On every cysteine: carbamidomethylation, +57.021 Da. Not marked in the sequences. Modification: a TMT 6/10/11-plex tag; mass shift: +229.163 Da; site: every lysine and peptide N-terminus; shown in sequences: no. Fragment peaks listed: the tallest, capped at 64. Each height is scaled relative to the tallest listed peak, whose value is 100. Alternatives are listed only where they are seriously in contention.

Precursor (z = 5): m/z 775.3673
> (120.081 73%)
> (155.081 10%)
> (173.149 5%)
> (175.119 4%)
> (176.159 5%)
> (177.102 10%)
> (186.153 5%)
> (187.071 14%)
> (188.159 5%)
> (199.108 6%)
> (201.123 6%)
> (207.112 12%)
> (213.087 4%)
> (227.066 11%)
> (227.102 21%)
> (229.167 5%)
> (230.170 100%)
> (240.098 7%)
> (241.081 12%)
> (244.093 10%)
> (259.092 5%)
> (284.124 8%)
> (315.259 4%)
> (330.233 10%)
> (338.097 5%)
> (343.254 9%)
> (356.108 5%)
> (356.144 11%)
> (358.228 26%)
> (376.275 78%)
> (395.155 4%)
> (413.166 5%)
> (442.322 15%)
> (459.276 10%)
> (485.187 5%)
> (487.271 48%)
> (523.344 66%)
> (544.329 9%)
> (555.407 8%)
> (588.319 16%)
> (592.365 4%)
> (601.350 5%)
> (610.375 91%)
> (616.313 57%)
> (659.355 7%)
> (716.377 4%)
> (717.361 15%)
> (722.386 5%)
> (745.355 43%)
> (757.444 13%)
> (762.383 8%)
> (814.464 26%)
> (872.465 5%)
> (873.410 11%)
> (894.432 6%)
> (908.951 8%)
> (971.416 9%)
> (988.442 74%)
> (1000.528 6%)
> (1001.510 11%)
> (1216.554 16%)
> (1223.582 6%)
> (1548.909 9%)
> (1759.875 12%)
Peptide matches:
#1 QEEEQDLDGEKGPSSEGPEEEDGEGFSFK (almost certain)
PTMs: only the fixed ones
Chemical formula: C156[13C]12H253N36[15N]3O65
Mass error: -0.1 ppm
Matched intensity: 84%
Cleavages seen: 15 of 28
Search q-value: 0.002
From protein: Matrix-remodeling-associated protein 7 (MXRA7, P84157)
Order not fixed by the main ion series: L7-D8, G9-K11, P13-D22, G23-E24
Peak identities:
376.275 → y1 +K
523.344 → y2 +F
610.375 → y3 +S
757.444 → y4 +F
814.464 → y5 +G
1000.528 → y7 +GE
358.228 → b1 +Q
487.271 → b2 +E
616.313 → b3 +E
745.355 → b4 +E
873.410 → b5 +Q
988.442 → b6 +D
1216.554 → b8 +LD
1759.875 → b11 +GEK
908.951 → b12++ +G
592.365 → y3-H2O
971.416 → b6-NH3
330.233 → a1
459.276 → a2
588.319 → a3
717.361 → a4
155.081 → internal-GP
187.071 → internal-GE
199.108 → internal-PE-CO
227.102 → internal-PE
241.081 → internal-EE-H2O
244.093 → internal-QD
259.092 → internal-EE
284.124 → internal-EGP
356.144 → internal-PEE
413.166 → internal-EGPE
485.187 → internal-PEEE
544.329 → internal-GEK
601.350 → internal-GEKG
659.355 → internal-DGEK
120.081 → F immonium
230.170 → tag ion

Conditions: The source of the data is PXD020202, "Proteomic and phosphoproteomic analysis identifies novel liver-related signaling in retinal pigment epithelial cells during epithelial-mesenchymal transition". The sample material stems from Homo sapiens. Experimental condition: strain: hiPSC-derived retinal pigment epithelium (from IMR-90 fibroblast iPSCs); material: cells. Proteolysis: trypsin. Instrument for these spectra: Q Exactive. Fragment m/z values are singly charged equivalents where a charge could be assigned, and as recorded otherwise.